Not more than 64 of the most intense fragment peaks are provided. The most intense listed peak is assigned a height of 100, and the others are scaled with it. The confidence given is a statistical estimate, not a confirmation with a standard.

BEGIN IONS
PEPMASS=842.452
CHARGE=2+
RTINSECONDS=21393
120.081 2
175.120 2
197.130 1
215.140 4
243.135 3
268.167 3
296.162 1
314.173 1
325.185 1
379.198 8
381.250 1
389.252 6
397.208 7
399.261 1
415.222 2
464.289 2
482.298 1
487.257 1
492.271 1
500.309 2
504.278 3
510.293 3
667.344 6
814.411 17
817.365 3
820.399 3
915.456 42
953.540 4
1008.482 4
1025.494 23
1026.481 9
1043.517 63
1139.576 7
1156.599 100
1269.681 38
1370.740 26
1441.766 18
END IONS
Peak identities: [(120.081, "F immonium"), (175.120, "y1+"), (215.140, "a2+"), (243.135, "b2+"), (296.162, "b3-H2O+"), (314.173, "b3+"), (389.252, "y3+"), (397.208, "b4-H2O+"), (399.261, "LATL internal"), (415.222, "b4+"), (487.257, "y4-NH3+"), (504.278, "y4+"), (510.293, "b5-H2O+"), (667.344, "y5+"), (814.411, "y6+"), (915.456, "y7+"), (1025.494, "y8-H2O+"), (1026.481, "y8-NH3+"), (1043.517, "y8+"), (1139.576, "y9-NH3+"), (1156.599, "y9+"), (1269.681, "y10+"), (1370.740, "y11+"), (1441.766, "y12+")]
Potential peptides: {"ELATLLQTFYDTLR": "near certain"}
Modifications: none | Molecular formula: C77H122N18O24 | Calculated monoisotopic mass: 1682.8879 Da | Intensity explained: 92% | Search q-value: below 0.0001 | Organism: Toxoplasma gondii | Observed mass: 1682.889 Da

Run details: Organisms in this study: Homo sapiens and Toxoplasma gondii RH. The proteins had been digested by trypsin. The mass spectrometer was Q Exactive HF.